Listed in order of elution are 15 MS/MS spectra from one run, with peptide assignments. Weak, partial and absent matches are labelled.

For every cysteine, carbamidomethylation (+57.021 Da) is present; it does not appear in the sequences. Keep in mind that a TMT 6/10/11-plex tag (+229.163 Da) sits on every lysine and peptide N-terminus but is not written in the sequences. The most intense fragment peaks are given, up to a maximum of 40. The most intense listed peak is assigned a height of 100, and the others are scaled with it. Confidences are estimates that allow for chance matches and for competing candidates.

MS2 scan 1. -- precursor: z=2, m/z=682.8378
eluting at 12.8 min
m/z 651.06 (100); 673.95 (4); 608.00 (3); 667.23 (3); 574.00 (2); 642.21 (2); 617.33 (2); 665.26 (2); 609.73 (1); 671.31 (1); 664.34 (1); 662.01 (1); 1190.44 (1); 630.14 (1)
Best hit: M(ox)ELEQANER
P(correct): 0.90
Could also be: none close
Explained intensity: 3%
Observed mass: 1363.661 Da
Marked peaks: parent-H2O++ = 673.95

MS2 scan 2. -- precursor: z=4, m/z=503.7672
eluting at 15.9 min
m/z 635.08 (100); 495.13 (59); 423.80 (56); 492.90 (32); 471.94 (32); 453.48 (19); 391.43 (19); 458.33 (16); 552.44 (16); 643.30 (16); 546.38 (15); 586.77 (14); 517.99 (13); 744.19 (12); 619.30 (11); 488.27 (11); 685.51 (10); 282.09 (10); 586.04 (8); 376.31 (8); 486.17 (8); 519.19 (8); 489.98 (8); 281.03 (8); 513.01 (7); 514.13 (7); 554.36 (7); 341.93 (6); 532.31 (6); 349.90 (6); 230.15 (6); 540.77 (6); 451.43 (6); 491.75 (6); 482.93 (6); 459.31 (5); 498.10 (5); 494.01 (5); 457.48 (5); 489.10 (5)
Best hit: LDGQTPHEEREDK
P(correct): 0.99
Could also be: none close
Explained intensity: 50%
Observed mass: 2011.040 Da
Marked peaks: y8++ = 635.08, y8+++ = 423.80, y5++ = 453.48, y7+++ = 391.43, b2 = 458.33, b4 = 643.30, y7++ = 586.77, y6++ = 517.99, b9++ = 619.30, y9++ = 685.51, y1 = 376.31, b7++ = 489.98, b8++ = 554.36, b2 isotope = 459.31

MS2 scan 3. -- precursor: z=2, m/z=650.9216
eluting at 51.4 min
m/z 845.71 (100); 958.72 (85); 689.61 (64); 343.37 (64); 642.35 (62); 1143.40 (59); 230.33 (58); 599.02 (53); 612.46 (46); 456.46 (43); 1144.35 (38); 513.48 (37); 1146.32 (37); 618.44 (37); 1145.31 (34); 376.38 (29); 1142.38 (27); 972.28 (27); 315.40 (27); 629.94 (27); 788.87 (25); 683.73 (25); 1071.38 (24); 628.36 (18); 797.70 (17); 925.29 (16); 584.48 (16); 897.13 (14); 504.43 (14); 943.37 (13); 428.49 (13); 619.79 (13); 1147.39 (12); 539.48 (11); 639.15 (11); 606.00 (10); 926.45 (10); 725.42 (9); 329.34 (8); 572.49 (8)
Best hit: LIGVANQK
P(correct): 0.99
Could also be: none close
Explained intensity: 53%
Observed mass: 1299.829 Da
Marked peaks: y6 = 845.71, y7 = 958.72, y4 = 689.61, b1 = 343.37, parent-H2O++ = 642.35, b4 = 612.46, b2 = 456.46, b3 = 513.48, y3 = 618.44, y1 = 376.38, a1 = 315.40, b5 = 683.73, b6 = 797.70, y2 = 504.43, a2 = 428.49

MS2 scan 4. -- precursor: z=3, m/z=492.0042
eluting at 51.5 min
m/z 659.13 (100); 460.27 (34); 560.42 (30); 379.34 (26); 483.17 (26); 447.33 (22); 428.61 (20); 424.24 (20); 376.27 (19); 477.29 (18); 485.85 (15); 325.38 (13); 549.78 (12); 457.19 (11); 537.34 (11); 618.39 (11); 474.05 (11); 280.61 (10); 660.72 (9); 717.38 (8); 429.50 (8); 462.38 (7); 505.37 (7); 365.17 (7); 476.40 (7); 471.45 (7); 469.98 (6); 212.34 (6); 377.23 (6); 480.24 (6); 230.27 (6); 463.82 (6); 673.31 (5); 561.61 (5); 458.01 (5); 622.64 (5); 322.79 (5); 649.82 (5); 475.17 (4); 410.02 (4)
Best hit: KVAVELK
P(correct): 0.60
Could also be: another sequence or form (0.40)
Observed mass: 1472.991 Da
Marked peaks: b3++ = 379.34, b4++ = 428.61, y1 = 376.27, b6++ = 549.78, y3 = 618.39, y4 = 717.38, y1 isotope = 377.23

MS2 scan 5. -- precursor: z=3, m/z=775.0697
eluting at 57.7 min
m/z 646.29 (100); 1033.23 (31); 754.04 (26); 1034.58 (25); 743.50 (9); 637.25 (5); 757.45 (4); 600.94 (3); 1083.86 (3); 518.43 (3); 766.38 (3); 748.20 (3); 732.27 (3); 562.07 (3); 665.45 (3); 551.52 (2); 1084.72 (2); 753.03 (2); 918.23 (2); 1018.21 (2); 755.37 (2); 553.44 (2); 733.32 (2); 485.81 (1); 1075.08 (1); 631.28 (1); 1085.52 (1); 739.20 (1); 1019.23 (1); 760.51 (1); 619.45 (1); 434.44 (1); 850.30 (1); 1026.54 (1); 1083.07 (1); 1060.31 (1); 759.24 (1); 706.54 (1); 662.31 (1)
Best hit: SGASSLWDPASPAPTSGPRPR
P(correct): 0.90
Could also be: none close
Explained intensity: 55%
Observed mass: 2322.187 Da
Marked peaks: y13++ = 646.29, b8 = 1033.23, y10++ = 518.43, b6 = 732.27, y11++ = 562.07, b6 isotope = 733.32

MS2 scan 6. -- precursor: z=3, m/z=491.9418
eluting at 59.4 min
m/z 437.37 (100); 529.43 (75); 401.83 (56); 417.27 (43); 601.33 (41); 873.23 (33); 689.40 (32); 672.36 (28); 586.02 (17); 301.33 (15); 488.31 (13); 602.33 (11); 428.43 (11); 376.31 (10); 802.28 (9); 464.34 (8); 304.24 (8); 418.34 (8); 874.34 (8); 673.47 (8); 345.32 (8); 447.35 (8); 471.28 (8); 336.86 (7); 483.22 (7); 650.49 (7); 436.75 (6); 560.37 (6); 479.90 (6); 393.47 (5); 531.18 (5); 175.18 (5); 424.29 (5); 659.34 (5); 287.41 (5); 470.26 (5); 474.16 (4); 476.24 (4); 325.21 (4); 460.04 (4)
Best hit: ESQDLAIAIER
P(correct): 0.99
Could also be: none close
Explained intensity: 83%
Observed mass: 1472.804 Da
Marked peaks: b6++ = 437.37, b8++ = 529.43, b5++ = 401.83, y3 = 417.27, y5 = 601.33, b6 = 873.23, b4 = 689.40, y6 = 672.36, b9++ = 586.02, y5++ = 301.33, y4 = 488.31, y5 isotope = 602.33, b6-H2O++ or b2-H2O = 428.43, b5 = 802.28, y2 = 304.24, b6 isotope = 874.34, y6 isotope = 673.47, y4-NH3 = 471.28, y6++ = 336.86, b10++ = 650.49, y1 = 175.18, y4-H2O = 470.26

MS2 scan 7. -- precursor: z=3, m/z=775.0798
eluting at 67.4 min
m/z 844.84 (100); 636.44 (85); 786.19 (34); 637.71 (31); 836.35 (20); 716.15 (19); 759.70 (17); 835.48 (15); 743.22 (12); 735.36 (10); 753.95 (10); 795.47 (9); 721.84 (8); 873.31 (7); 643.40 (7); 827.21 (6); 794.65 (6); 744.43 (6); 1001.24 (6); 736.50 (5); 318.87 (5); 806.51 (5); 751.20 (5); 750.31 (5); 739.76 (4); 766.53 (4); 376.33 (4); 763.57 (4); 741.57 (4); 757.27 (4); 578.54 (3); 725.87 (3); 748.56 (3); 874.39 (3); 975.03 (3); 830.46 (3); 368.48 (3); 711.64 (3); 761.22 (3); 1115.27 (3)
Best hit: SVNLTEQNSNNSAVPYK
P(correct): 0.99
Could also be: none close
Explained intensity: 66%
Observed mass: 2322.218 Da
Marked peaks: b14++ = 844.84, y3 = 636.44, b13-H2O++ = 786.19, b11++ = 716.15, b12++ = 759.70, b14-H2O++ = 835.48, y4 = 735.36, b6 = 873.31, b4 = 643.40, y4 isotope = 736.50, y3++ = 318.87, y5 = 806.51, b12-H2O++ = 750.31, y1 = 376.33, y11++ = 725.87, b6 isotope = 874.39

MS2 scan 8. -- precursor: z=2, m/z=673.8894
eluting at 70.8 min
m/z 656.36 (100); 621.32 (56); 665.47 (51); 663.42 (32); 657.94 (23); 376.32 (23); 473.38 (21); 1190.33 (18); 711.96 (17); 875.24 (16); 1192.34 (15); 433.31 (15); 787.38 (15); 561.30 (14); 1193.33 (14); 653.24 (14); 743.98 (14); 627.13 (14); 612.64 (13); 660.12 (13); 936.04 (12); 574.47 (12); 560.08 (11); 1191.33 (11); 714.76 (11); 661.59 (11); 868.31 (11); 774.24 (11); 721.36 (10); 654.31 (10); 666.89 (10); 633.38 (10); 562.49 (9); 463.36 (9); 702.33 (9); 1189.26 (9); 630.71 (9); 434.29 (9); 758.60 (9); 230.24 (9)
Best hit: SYFSGLSK
P(correct): 0.90
Could also be: none close
Explained intensity: 8%
Observed mass: 1345.764 Da
Marked peaks: y1 = 376.32, b3 = 627.13, y4 = 633.38, y2 = 463.36

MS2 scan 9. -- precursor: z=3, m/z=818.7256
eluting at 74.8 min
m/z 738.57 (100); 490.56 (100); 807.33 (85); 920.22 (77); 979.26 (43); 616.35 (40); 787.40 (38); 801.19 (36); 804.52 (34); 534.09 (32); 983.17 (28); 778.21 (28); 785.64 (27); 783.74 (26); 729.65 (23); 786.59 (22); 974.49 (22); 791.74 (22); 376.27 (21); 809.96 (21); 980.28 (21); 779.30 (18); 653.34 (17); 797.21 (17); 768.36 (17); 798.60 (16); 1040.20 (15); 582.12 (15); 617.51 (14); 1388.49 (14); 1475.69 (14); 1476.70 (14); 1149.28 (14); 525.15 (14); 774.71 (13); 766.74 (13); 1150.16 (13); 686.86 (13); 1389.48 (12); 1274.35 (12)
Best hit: QSYGLSM(ox)DFNSPNDYNK
P(correct): 0.99
Could also be: none close
Explained intensity: 43%
Observed mass: 2453.155 Da
Marked peaks: b11++ = 738.57, y2 or y6++ = 490.56, y6 = 979.26, y7++ = 534.09, b15++ = 983.17, b5 or b12-H2O++ = 778.21, y1 = 376.27, y6 isotope = 980.28, y3 = 653.34, y4 = 768.36, b16++ or y16-H2O++ = 1040.20, b10 = 1388.49, b11 = 1475.69, b11 isotope = 1476.70, b10 isotope = 1389.48, b9 = 1274.35

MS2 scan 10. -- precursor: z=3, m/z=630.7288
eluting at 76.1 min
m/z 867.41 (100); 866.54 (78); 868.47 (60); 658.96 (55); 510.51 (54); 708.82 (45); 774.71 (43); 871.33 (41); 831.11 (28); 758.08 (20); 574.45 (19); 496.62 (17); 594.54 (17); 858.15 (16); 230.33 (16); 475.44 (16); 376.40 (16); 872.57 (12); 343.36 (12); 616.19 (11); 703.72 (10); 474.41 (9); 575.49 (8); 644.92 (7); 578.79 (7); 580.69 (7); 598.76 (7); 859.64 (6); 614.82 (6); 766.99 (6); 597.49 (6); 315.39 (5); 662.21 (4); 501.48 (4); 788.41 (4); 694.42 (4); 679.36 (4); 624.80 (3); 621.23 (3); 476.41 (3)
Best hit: LMTSKPAEVVK
P(correct): 0.99
Could also be: none close
Explained intensity: 35%
Observed mass: 1889.165 Da
Marked peaks: b5++ = 510.51, b9++ or y9++ = 708.82, y10++ = 774.71, b10++ = 758.08, y3 = 574.45, b7++ = 594.54, y2 = 475.44, y1 = 376.40, b1 = 343.36, y4 = 703.72, b2 = 474.41, b3 = 575.49, a1 = 315.39, b5-H2O++ = 501.48, y2 isotope = 476.41

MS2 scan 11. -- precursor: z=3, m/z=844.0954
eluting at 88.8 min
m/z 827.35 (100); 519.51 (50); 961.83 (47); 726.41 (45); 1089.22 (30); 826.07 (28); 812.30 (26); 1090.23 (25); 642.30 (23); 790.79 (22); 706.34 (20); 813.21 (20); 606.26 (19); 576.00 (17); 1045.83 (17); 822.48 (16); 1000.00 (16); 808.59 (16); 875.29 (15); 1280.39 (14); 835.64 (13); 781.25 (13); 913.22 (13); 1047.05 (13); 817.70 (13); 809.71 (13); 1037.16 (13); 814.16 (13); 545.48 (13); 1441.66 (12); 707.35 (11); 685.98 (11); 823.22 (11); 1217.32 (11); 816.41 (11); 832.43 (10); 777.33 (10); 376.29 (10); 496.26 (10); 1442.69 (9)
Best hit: CYEVGQALYGAPSQAPLPHSR
P(correct): 0.90
Could also be: none close
Explained intensity: 29%
Observed mass: 2529.264 Da
Marked peaks: b7++ = 519.51, b16++ = 961.83, y6 = 706.34, y17++ = 875.29, b4 = 781.25, b15++ = 913.22, y10++ = 545.48, b11 = 1441.66, y6 isotope = 707.35, b10++ = 685.98, y7 = 777.33, y4 = 496.26, b11 isotope = 1442.69

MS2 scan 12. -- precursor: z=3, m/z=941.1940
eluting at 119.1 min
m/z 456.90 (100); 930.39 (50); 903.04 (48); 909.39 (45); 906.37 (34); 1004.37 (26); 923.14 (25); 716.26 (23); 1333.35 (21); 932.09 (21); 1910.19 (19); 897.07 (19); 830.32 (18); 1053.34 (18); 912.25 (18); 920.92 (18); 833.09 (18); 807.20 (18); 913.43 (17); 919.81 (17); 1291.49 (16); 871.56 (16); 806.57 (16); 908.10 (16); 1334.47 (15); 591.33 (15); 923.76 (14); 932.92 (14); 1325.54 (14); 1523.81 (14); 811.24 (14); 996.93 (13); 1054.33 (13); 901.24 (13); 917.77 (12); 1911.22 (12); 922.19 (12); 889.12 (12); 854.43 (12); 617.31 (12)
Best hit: SQGNVDNKEYAVNEVVAGIK
P(correct): 0.90
Could also be: none close
Explained intensity: 19%
Observed mass: 2820.560 Da
Marked peaks: b13-H2O++ or y13-H2O++ = 930.39, b14++ = 1004.37, y5 or b9++ = 716.26, b6 = 830.32, b11++ = 833.09, y14++ = 996.93, y4 = 617.31

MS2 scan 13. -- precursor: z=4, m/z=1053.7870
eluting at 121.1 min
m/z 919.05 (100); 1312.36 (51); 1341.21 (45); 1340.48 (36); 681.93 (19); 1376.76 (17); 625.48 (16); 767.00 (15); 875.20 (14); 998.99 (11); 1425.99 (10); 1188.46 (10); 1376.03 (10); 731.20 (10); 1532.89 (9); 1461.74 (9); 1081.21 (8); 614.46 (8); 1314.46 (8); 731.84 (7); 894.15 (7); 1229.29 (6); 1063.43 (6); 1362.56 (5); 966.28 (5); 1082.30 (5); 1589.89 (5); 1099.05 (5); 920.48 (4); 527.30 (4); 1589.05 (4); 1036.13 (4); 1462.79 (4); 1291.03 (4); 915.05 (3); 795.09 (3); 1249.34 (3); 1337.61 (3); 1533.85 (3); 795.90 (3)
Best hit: APESPPSADPALVAGPAEEAECPPPRQPQPAQNVLAAPR
P(correct): 0.90
Could also be: none close
Explained intensity: 75%
Observed mass: 4211.119 Da
Marked peaks: y17++ = 919.05, y24++ = 1312.36, y25++ = 1340.48, b12++ = 681.93, b11++ = 625.48, b14++ = 767.00, y24+++ = 875.20, y18++ = 998.99, y27++ = 1425.99, b22++ = 1188.46, y26++ = 1376.03, b13++ = 731.20, b14 = 1532.89, b13 = 1461.74, b9 = 1081.21, b4 = 614.46, y25+++ = 894.15, b12 = 1362.56, b8 = 966.28, b9 isotope = 1082.30, b15 = 1589.89, y20++ = 1099.05, b13 isotope = 1462.79, b14 isotope = 1533.85

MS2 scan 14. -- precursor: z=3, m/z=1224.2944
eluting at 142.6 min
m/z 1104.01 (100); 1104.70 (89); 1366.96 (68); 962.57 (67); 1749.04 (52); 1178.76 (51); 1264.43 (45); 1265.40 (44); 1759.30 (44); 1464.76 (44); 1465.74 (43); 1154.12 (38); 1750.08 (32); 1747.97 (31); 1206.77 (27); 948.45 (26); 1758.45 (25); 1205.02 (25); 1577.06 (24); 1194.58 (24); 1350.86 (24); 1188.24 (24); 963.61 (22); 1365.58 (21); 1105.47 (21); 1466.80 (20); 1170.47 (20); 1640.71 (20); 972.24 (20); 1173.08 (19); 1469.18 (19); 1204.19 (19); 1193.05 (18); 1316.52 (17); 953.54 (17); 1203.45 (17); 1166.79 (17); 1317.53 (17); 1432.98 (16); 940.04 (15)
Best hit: YESSLYSQEYSKPADVTPLNGFSEGSK
P(correct): 0.90
Could also be: none close
Explained intensity: 38%
Observed mass: 3669.861 Da
Marked peaks: b15++ = 1104.01, b12++ = 962.57, y10 = 1264.43, y10 isotope = 1265.40, y12 = 1464.76, y12 isotope = 1465.74, y15 = 1747.97, y11 = 1365.58, b8-NH3 = 1170.47, b6 = 972.24, b17++ = 1204.19, b9 = 1316.52, b9 isotope = 1317.53

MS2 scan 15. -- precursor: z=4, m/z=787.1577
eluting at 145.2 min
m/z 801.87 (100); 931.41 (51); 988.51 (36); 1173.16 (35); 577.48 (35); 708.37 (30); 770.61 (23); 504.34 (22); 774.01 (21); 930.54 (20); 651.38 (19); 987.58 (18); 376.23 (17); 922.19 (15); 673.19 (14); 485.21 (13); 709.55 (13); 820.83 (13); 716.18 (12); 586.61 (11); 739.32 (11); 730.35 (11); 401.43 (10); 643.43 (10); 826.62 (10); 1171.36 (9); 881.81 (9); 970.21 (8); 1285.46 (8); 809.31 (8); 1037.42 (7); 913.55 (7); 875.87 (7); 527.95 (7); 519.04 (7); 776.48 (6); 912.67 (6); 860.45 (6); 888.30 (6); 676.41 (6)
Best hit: SWGIGAPSSVNPGYCVSLTSSTGFQK
P(correct): 0.90
Could also be: none close
Explained intensity: 51%
Observed mass: 3144.602 Da
Marked peaks: b14++ = 801.87, b16++ or y15++ = 931.41, y20++ = 1173.16, y4 = 708.37, y2 = 504.34, y3 = 651.38, y1 = 376.23, b2-H2O = 485.21, y4 isotope = 709.55, b5 = 730.35, b6++ = 401.43, b15++ = 881.81, y5 = 809.31, y17++ = 1037.42

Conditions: Sample organism: Homo sapiens. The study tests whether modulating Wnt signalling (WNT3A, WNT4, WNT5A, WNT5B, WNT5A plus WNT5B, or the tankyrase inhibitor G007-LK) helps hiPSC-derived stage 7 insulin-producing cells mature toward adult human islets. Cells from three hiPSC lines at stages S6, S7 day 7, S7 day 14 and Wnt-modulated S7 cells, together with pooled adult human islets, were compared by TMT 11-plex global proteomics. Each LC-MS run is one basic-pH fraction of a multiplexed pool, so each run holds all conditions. The sample: run type: fraction series; material: hiPSC-derived pancreatic endocrine cells and adult pancreatic islets (mixed in TMT pool); extract: basic pH reversed-phase peptide fraction. The proteins had been digested by trypsin. Acquisition details: instrument Orbitrap Fusion, fragmentation CID. Fragment tolerance: 0.5 m/z.